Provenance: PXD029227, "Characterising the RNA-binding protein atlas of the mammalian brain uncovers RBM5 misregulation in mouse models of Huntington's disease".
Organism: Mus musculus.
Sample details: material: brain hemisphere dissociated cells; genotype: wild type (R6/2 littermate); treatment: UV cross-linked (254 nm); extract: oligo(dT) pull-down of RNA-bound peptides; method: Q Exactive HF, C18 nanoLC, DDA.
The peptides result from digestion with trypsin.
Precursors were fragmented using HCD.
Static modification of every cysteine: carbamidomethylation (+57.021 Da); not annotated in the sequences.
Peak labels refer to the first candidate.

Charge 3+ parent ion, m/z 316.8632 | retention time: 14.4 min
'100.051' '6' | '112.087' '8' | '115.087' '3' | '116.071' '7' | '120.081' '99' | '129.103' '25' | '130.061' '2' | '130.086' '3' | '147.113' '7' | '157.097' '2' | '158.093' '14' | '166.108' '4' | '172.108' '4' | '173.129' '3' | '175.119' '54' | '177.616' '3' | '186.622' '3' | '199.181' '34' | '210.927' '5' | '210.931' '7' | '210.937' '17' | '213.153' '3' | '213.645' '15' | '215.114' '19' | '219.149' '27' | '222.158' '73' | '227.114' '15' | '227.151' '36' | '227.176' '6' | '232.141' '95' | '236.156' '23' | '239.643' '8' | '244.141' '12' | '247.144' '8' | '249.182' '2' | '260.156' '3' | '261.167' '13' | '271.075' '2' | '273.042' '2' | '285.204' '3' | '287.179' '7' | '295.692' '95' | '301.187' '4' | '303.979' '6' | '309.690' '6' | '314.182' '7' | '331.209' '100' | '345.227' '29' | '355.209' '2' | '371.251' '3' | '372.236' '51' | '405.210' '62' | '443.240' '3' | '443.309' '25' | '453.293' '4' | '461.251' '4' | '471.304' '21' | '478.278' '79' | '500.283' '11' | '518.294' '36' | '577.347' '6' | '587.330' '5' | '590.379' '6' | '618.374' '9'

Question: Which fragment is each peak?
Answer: y3 = 331.209, imm(F) = 120.081, y2 = 232.141, y4 = 478.278, y1 = 175.119, b3 = 372.236, b4-H2O++ = 227.151, int VF-CO = 219.149, a4 = 443.309, int VG-CO = 129.103, b4++ = 236.156, b4 = 471.304, y2-NH3 = 215.114, b2-NH3 = 227.114, y1-NH3 = 158.093, b2 = 244.141, b5 = 618.374, y4++ = 239.643, imm(R-NH3) = 112.087, int VF = 247.144, y3-NH3 = 314.182, y5 = 577.347, a5 = 590.379, b5++ = 309.690, y3++ = 166.108, y4-NH3 = 461.251, b4-H2O = 453.293, b3++ = 186.622, b3-H2O++ = 177.616, int RK = 285.204, b3-NH3 = 355.209, int VG = 157.097

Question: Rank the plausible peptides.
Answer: SRKVFVGR (0.99)

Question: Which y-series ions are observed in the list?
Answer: y1, y2, y3, y4 and y5.

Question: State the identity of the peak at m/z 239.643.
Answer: It is y4++ at m/z 239.643: the last 4 residues (FVGR), charge 2+.